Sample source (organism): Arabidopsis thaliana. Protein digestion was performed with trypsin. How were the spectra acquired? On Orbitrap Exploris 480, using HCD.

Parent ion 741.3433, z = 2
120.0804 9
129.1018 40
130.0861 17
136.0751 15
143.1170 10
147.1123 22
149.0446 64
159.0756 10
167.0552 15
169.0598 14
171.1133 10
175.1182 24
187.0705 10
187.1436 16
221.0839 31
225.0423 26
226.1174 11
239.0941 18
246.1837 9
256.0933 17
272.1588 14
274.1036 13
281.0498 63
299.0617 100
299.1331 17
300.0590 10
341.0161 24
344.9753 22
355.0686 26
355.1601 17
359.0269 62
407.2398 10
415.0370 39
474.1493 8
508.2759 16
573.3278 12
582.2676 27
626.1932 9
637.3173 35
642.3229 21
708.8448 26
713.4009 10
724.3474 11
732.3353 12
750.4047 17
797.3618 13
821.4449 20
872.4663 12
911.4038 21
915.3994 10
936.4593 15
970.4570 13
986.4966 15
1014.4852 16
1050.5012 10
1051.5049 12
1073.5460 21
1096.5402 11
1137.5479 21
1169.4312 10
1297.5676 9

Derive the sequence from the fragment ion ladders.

The precursor is at m/z 741.3433, its charge is 2+, and its neutral mass is 1480.672 Da.

y series, read from the C-terminus, beginning at water plus a proton (19.018):
y1 147.1123: +128.0945 = K
y3 407.2398: +260.1275 = perhaps L/I + M(+15.99), or P + Y (order unknown)
y4 508.2759: +101.0361 = T
y5 637.3173: +129.0414 = E
y6 750.4047: +113.0874 = L/I
y7 821.4449: +71.0402 = A
y8 936.4593: +115.0144 = D
y9 1050.5012: +114.0419 = N
y10 1137.5479: +87.0467 = S
Remainder from the last y ion to MH+: 344.13 = a gap (residues unknown)

b ions, from the N-terminus, starting at a proton (1.007):
b? 187.0705: +186.0632 = perhaps W, or A + D, or E + G (order unknown)
b? 274.1036: +87.0331 = S

From b 274.1036, y 1137.5479 and the neutral mass: 71.04 = A

Result: <186.0632>SASNDALET<260.1275>K, incomplete where a mass is shown. I and L are not distinguished.

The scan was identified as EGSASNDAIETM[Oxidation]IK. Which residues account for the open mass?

186.0632 Da is EG, whose residues add up to 186.064.
260.1275 Da is M[Oxidation]I, whose residues add up to 260.119.
The whole peptide comes to 1480.672 Da, against 1480.672 measured.

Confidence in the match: 0.99
Assigned peaks: 129.1018 = y1-H2O+, 130.0861 = y1-NH3+, 147.1123 = y1+, 159.0756 = a2+, 169.0598 = b2-H2O+, 187.0705 = b2+, 256.0933 = b3-H2O+, 274.1036 = b3+, 407.2398 = y3+, 508.2759 = y4+, 637.3173 = y5+, 732.3353 = p-H2O++, 750.4047 = y6+, 821.4449 = y7+, 872.4663 = y8-CH4SO+, 936.4593 = y8+, 1050.5012 = y9+, 1051.5049 = y9+ isotope, 1073.5460 = y10-CH4SO+, 1137.5479 = y10+